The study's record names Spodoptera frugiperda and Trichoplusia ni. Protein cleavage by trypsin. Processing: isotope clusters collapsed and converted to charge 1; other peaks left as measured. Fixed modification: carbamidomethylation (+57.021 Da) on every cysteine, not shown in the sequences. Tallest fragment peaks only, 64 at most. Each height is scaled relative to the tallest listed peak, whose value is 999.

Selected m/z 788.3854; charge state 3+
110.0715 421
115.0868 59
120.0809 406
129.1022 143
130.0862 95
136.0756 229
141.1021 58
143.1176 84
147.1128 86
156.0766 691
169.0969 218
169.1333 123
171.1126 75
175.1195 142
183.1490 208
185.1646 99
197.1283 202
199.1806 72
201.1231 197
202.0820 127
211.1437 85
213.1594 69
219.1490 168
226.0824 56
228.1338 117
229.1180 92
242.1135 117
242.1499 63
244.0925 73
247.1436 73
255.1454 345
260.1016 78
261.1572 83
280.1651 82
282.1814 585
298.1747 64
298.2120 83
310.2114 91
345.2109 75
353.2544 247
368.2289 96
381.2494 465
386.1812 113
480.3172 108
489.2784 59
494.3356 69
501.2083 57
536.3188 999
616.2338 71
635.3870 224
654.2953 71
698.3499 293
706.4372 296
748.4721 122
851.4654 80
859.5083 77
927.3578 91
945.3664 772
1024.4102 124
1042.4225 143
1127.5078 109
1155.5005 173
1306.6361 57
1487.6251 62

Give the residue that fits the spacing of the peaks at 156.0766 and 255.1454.
Measured gap 99.0688 versus residue mass 99.0684: a match to valine (V).

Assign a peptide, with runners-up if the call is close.
TFHDDTGGGGPLSNMQLVPALVH
ID confidence: 99%

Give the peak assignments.
156.0766 (y1) | 255.1454 (y2) | 368.2289 (y3) | 536.3188 (y5) | 635.3870 (y6) | 748.4721 (y7) | 386.1812 (b3) | 501.2083 (b4) | 616.2338 (b5) | 945.3664 (b10) | 1042.4225 (b11) | 1155.5005 (b12) | 1487.6251 (b15) | 859.5083 (y8-NH3) | 927.3578 (b10-H2O) | 1024.4102 (b11-H2O) | 1127.5078 (a12) | 141.1021 (int(PA-CO)) | 169.0969 (int(PA)) | 169.1333 (int(VP-CO)) | 183.1490 (int(PL-CO)) | 185.1646 (int(LV-CO)) | 197.1283 (int(VP)) | 201.1231 (int(LS)) | 202.0820 (int(SN)) | 211.1437 (int(PL)) | 213.1594 (int(LV)) | 242.1499 (int(QL)) | 280.1651 (int(PLS-H2O)) | 282.1814 (int(PAL)) | 298.1747 (int(PLS)) | 310.2114 (int(LVP)) | 381.2494 (int(LVPA)) | 110.0715 (H immonium) | 120.0809 (F immonium)